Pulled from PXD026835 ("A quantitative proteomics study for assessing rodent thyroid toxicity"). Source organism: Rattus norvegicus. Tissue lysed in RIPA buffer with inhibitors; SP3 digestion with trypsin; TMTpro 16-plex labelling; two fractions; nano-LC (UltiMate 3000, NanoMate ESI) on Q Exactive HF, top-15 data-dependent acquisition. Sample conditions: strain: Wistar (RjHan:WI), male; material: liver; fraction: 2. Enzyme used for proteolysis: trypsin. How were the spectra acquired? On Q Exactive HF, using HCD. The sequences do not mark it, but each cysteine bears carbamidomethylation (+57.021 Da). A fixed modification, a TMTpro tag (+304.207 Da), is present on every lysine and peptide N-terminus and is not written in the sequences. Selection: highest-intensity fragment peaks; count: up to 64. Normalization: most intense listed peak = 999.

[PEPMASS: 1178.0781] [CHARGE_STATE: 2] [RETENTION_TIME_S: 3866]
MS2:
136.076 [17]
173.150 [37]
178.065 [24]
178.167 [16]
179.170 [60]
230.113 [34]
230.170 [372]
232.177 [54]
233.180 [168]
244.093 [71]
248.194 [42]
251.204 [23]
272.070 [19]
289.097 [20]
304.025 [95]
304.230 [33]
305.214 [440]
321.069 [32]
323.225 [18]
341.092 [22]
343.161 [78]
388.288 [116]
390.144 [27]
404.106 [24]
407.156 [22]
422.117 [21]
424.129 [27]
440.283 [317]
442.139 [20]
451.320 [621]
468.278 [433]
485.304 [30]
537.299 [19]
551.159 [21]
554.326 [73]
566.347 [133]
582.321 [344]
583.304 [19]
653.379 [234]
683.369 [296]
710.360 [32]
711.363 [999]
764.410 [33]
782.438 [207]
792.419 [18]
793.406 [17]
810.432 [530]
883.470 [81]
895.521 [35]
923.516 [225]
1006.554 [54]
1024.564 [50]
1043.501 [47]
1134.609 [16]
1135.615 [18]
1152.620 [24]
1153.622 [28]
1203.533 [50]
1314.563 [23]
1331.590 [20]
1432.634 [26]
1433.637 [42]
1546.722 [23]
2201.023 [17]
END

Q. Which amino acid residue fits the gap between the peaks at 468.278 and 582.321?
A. Subtraction gives 114.043, which matches the residue mass of asparagine (N) (114.043).

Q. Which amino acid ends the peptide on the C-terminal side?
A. K, lysine.

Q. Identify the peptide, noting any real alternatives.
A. YNEVLTQCCTESDK (confidence 99%)

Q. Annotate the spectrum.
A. 711.363 b3 | 451.320 y1 | 810.432 b4 | 305.214 cleaved tag | 468.278 b1 | 582.321 b2 | 440.283 a1 | 683.369 a3 | 653.379 y3 | 923.516 b5 | 782.438 a4 | 566.347 y2 | 883.470 y5 | 343.161 internal NEV | 554.326 a2 | 244.093 internal NE | 1006.554 b6-H2O | 1024.564 b6 | 1203.533 y7 | 1043.501 y6 | 1433.637 y9 M+1 | 895.521 a5 | 230.113 internal TQ | 764.410 y4-H2O | 321.069 internal CC | 1153.622 b7 M+1 | 390.144 internal TQC | 1432.634 y9 | 1152.620 b7 | 404.106 internal CCT-H2O | 1314.563 y8-NH3 | 551.159 internal CCTE | 422.117 internal CCT | 1331.590 y8 | 289.097 internal QC | 792.419 b4-H2O | 1135.615 b7-H2O M+1 | 136.076 immonium Y | 793.406 b4-NH3 | 1134.609 b7-H2O

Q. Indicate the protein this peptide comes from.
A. Albumin (Alb, P02770), residues 185 to 198.

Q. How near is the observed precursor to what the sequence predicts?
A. Theoretical m/z = 1178.0762, thus error = +1.6 ppm.

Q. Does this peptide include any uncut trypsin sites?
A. No, none.